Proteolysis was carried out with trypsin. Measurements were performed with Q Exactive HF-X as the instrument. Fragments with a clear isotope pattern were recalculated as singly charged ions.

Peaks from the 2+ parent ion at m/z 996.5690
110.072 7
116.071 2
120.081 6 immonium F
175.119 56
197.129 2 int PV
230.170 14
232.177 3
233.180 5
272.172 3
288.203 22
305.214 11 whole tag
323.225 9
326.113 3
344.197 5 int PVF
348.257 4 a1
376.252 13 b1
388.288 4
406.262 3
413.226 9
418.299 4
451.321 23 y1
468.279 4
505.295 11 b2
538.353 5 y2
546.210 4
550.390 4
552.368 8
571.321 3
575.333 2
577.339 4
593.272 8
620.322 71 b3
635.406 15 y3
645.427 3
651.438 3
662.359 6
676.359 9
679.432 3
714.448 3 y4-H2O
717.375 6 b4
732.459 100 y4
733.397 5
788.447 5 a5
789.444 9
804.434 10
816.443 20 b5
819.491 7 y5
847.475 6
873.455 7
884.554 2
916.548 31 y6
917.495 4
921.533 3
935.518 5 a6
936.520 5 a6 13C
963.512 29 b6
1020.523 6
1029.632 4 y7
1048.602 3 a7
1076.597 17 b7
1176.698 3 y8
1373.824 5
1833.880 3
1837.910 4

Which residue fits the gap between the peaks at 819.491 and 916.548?
The gap is 97.057, which matches proline (P), residue mass 97.053.

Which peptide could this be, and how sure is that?
[+304.2071]-AEDPVFLPSPPSK[+304.2071], 99%

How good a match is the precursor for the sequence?
The calculated m/z comes out at 996.5685, for an error of +0.5 ppm.